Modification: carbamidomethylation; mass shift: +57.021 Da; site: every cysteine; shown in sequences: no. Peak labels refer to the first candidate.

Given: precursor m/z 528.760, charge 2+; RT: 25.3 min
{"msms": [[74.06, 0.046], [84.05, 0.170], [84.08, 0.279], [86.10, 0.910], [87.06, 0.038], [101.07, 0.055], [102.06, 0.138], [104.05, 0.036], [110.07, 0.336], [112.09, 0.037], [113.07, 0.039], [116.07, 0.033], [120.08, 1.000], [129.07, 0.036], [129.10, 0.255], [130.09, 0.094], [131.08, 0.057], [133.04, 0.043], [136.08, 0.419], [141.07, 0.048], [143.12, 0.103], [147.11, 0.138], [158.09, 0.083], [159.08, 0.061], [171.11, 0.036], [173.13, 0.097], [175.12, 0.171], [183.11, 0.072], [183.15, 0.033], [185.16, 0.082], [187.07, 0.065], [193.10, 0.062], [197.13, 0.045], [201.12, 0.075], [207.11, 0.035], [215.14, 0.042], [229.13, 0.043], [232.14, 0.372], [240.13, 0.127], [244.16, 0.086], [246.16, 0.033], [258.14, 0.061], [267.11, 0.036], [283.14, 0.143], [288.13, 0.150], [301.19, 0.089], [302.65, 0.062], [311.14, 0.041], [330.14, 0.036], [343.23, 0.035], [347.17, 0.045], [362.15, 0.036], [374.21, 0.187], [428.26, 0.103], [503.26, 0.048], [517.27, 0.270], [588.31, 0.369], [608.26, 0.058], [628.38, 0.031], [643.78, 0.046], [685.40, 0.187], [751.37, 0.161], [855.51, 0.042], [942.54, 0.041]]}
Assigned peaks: y1 at 175.12 | y2 at 232.14 | y3 at 347.17 | y5 at 517.27 | y6 at 588.31 | y7 at 751.37 | b2 at 159.08 | y1-NH3 at 158.09 | y3-NH3 at 330.14 | b2-H2O at 141.07 | b3-H2O at 288.13 | a2 at 131.08 | internal AG-CO at 101.07 | internal AG at 129.07 | internal GI-CO at 143.12 | internal GI at 171.11 | internal FY-CO at 283.14 | internal FY at 311.14 | immonium T at 74.06 | immonium L/I at 86.10 | immonium R-NH3 at 112.09 | immonium F at 120.08 | immonium Y at 136.08
Potential peptides:
- GTFYAGIDGR (99%)
Modifications: none; Elemental formula: C47H69N13O15; Cleavages seen: 7 of 9; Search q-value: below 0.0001; Protein match: Expressed conserved protein (EmuJ_001101300, A0A068YMG2); Location: 582-591; Neutral mass: 1055.505 Da; Order not shown by the fragments: G1-T2, G6-I7
Probably mixed in: ISGIGTVPVGR/2 at m/z 528.31, with b2 at 201.12 | b3 at 258.14 | y4 at 428.26 | y6 at 628.38 | y7 at 685.40 | y9 at 855.51 | y10 at 942.54

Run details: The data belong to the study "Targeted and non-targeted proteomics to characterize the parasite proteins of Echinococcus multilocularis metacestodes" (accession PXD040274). Taxon: Echinococcus multilocularis. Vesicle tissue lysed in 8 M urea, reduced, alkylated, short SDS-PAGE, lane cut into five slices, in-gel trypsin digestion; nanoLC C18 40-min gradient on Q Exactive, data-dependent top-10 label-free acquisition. Conditions of this sample: material: metacestode vesicle tissue; method: nanoLC C18, Q Exactive, data-dependent label-free. Digestion was done with trypsin. Fragmentation | HCD.